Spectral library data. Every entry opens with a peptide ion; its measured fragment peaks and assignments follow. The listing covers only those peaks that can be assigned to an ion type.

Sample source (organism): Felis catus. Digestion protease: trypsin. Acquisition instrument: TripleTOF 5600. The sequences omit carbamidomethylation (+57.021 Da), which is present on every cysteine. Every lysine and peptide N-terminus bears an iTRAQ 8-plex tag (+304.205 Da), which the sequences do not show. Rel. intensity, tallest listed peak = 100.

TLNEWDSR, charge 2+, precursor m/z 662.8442
158.0935: 4 [y1-NH3];
159.0895: 3 [imm(W)];
175.1190: 13 [y1];
245.1248: 5 [y2-NH3];
262.1521: 61 [y2];
305.2114: 5 [tag ion];
406.2555: 5 [b1];
563.2595: 6 [y4];
633.3905: 4 [b3];
762.4323: 5 [b4];
806.3547: 5 [y6];
919.4200: 7 [y7];
1045.5312: 3 [b6-H2O];
1063.5359: 15 [b6];
1324.6870: 100 [precursor]
Conf.: almost certain, 99%

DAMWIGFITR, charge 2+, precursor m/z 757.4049
158.0923: 5 [y1-NH3];
159.0910: 7 [imm(W)];
175.1171: 16 [y1];
420.2336: 20 [b1];
491.2801: 9 [b2];
593.3340: 10 [y5];
622.3211: 8 [b3];
706.4283: 6 [y6];
808.3912: 4 [b4];
892.5114: 6 [y7];
978.4960: 4 [b6];
1023.5453: 4 [y8];
1094.5648: 5 [y9];
1513.7972: 100 [precursor]
Conf.: almost certain, 99%

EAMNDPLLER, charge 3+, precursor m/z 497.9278
104.0534: 19 [imm(M)];
158.0930: 12 [y1-NH3];
175.1193: 53 [y1];
183.1489: 22 [int(PL-CO)];
211.1448: 20 [int(PL)];
213.0869: 7 [int(DP)];
215.1402: 5 [int(LE-CO)];
230.0757: 6 [int(ND)];
243.1336: 6 [int(LE)];
287.1370: 8 [y2-NH3];
304.1645: 8 [y2];
305.2115: 12 [tag ion];
400.2229: 8 [y3-NH3];
406.2541: 10 [a1];
417.2464: 37 [y3];
434.2542: 100 [b1];
477.2903: 13 [a2];
487.2789: 8 [b2-H2O];
505.2908: 77 [b2];
530.3339: 35 [y4];
608.3329: 5 [a3];
610.3544: 7 [y5-NH3];
627.3834: 99 [y5];
636.3354: 13 [b3];
742.4141: 5 [y6];
856.4487: 5 [y7];
865.4141: 5 [b5]
Conf.: almost certain, 99%